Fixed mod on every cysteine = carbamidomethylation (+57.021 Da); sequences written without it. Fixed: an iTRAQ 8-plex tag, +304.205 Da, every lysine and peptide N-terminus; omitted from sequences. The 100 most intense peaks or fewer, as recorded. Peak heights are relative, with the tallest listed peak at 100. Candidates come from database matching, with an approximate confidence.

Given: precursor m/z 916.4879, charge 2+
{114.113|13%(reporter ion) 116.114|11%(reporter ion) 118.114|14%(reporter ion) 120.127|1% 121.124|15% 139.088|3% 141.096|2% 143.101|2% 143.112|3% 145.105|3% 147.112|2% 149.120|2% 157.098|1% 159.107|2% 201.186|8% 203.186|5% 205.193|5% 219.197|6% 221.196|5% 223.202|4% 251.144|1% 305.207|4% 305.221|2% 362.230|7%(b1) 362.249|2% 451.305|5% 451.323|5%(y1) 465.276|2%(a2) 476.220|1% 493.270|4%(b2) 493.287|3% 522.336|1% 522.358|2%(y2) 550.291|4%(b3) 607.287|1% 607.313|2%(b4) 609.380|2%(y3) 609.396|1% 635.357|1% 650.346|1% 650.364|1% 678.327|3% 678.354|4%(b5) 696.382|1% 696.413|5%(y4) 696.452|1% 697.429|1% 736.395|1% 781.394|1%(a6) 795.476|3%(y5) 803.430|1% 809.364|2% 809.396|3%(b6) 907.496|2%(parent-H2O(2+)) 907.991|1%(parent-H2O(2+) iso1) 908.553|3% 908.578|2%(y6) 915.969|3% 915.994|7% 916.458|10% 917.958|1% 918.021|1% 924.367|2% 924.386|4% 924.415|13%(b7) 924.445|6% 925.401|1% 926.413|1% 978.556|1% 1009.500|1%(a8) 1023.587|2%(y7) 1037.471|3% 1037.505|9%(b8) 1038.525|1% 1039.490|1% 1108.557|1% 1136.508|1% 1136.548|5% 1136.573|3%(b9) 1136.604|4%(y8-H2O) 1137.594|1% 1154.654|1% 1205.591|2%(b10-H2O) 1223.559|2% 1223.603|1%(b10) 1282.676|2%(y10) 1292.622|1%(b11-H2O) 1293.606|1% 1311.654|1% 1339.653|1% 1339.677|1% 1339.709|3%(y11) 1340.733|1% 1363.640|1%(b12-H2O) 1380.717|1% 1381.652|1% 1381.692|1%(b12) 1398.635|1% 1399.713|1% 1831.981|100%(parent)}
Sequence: GMGGAMDLVSSAK
Match confidence: confident
Modifications: only the fixed ones
Monoisotopic mass: 1830.9793 Da
Bond coverage: 12 of 12
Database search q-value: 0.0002
Protein match: Succinyl-CoA:3-ketoacid-coenzyme A transferase (OXCT1, A0ABI7Z1F6)
Protein positions: 422-434
Precursor neutral mass: 1830.961 Da
Residues whose order the peaks leave open: none

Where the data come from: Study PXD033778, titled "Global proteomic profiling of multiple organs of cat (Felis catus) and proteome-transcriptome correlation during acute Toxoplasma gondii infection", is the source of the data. The biological material was derived from Felis catus. Conditions of this sample: time: 7 days post-infection. Enzymatic digestion was performed using trypsin. The instrument in this experiment was TripleTOF 5600.